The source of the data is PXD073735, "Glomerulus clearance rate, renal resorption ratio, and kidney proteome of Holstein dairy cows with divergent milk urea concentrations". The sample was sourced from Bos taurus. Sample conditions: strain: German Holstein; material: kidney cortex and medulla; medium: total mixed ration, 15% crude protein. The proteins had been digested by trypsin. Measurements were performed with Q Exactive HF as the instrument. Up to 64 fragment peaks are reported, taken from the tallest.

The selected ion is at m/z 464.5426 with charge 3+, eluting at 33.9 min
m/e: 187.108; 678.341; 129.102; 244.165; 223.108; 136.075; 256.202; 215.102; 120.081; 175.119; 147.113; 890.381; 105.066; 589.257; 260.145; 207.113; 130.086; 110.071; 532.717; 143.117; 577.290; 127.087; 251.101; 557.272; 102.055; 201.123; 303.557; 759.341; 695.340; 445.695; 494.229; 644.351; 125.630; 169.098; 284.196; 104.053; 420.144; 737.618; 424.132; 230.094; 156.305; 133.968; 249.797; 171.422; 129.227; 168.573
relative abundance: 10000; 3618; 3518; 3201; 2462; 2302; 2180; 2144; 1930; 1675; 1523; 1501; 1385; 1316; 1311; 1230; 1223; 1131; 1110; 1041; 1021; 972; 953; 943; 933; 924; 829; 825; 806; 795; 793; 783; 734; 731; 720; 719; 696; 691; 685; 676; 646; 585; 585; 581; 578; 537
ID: DVLC(pam)MGHAEM(ox)AK, very strong
Modifications: propionamide on C4 and oxidation on M10 | Calculated mass: 1390.6043 Da | Precursor mass error: +1.2 ppm | Explained intensity: 45% | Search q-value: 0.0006 | Organism: Bos taurus | Neutral mass: 1390.606 Da
Peak assignments:
y1 147.113
y4 494.229
y7 759.341
y8 890.381
y8++ 445.695
y9++ 532.717
y10++ 589.257
b2 215.102
y1-H2O 129.102
y1-NH3 130.086
y2-NH3 201.123
y7-CH4SO 695.340
a2 187.108
E immonium 102.055
M immonium 104.053
H immonium 110.071